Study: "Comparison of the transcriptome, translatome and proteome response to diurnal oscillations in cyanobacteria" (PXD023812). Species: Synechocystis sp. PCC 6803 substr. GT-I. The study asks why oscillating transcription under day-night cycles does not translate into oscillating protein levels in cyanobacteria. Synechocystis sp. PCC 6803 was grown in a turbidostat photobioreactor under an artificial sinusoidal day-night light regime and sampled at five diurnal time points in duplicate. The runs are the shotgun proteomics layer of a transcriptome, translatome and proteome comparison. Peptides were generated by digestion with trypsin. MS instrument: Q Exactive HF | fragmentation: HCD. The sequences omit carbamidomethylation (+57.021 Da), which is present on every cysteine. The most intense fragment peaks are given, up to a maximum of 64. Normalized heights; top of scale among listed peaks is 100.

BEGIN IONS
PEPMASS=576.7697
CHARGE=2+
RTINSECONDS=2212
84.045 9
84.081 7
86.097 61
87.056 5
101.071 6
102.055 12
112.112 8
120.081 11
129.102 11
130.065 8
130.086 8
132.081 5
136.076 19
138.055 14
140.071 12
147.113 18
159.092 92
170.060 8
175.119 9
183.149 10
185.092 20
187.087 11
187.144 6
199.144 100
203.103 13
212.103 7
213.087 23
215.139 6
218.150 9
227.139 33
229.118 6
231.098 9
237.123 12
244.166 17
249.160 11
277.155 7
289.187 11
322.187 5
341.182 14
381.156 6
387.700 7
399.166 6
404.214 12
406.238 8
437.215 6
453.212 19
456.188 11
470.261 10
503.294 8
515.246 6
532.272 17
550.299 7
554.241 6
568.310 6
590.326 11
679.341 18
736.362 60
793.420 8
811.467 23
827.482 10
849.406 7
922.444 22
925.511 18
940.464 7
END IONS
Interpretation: ETWGFQDAAK
Confidence in the match: confident
PTMs: none | Formula: C52H73N13O17 | Theoretical neutral mass: 1151.5247 Da | Precursor mass error: +0.1 ppm | Explained intensity: 42% | Bond coverage: 8 of 9 | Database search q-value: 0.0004 | Measured neutral mass: 1151.525 Da | Order taken from the database: E1-T2
Peaks accounted for: 84.045 (E-H2O immonium); 84.081 (K-NH3 immonium); 101.071 (Q immonium); 102.055 (a1); 120.081 (F immonium); 129.102 (y1-H2O); 130.086 (y1-NH3); 147.113 (y1); 159.092 (W immonium); 203.103 (a2); 213.087 (b2-H2O); 218.150 (y2); 231.098 (b2); 289.187 (y3); 399.166 (b3-H2O); 404.214 (y4); 453.212 (y8-NH3++); 456.188 (b4-H2O); 515.246 (y5-NH3); 532.272 (y5); 679.341 (y6); 736.362 (y7); 922.444 (y8)